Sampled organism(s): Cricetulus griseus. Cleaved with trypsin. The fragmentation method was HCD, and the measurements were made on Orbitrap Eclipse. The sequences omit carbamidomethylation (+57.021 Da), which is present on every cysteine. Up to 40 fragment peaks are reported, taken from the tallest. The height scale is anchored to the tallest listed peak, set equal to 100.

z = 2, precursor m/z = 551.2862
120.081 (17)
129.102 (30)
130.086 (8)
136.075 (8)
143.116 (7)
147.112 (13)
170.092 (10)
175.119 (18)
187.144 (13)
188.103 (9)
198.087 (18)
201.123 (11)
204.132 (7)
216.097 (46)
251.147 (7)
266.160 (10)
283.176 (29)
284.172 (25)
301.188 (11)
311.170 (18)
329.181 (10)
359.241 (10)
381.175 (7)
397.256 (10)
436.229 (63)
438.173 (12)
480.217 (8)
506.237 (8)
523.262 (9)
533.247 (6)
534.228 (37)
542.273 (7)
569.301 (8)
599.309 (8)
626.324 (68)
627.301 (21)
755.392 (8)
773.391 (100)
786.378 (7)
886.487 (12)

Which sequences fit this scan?
* GGTLFGGDIHK | 0.99

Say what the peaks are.
imm(F) at 120.081, y1-H2O at 129.102, y1-NH3 at 130.086, y1 at 147.112, a3 at 188.103, b3-H2O at 198.087, b3 at 216.097, y2-H2O at 266.160, y2 at 284.172, a4 at 301.188, b4-H2O at 311.170, b4 at 329.181, y3 at 397.256, y5 at 569.301, y6 at 626.324, y7 at 773.391